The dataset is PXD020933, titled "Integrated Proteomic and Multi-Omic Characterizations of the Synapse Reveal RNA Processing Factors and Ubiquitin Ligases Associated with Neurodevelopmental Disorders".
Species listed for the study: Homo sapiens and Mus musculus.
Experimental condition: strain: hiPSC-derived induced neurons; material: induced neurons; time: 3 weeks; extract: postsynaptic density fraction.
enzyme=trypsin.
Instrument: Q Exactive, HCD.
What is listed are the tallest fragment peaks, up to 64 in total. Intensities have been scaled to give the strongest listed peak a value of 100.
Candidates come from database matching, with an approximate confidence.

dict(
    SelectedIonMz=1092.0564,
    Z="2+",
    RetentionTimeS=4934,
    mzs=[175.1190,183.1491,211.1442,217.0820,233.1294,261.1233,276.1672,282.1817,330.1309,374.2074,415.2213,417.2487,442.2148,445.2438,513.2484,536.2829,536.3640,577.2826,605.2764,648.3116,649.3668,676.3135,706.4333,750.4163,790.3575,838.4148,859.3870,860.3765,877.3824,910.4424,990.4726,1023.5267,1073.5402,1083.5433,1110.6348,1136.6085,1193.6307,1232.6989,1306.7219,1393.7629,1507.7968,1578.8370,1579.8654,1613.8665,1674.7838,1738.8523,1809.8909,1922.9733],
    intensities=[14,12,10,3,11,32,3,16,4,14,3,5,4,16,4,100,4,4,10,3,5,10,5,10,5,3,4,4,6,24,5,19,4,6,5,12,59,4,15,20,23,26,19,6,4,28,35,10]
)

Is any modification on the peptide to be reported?
Yes - carbamidomethylation on C5 and carbamidomethylation on C13.

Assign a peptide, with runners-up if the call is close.
1. YPIAC[Carbamidomethyl]ANSIGLLC[Carbamidomethyl]TIPYTR [0.99]

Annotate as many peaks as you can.
y1 (175.1190); int. PI-28 (183.1491); int. PI (211.1442); a2 (233.1294); b2 (261.1233); y2 (276.1672); int. PIA (282.1817); b3 (374.2074); a4 (417.2487); int. PIAC[Carbamidomethyl] (442.2148); b4 (445.2438); int. PIAC[Carbamidomethyl]A (513.2484); y4 (536.2829); a5 (577.2826); b5 (605.2764); y5 (649.3668); b6 (676.3135); y6 (750.4163); b7 (790.3575); b8-18 (859.3870); b8 (877.3824); y7 (910.4424); b9 (990.4726); y8 (1023.5267); parent-17^2 (1083.5433); y9 (1136.6085); y10 (1193.6307); y11 (1306.7219); y12 (1393.7629); y13 (1507.7968); y14 (1578.8370); y15 (1738.8523); y16 (1809.8909); y17 (1922.9733)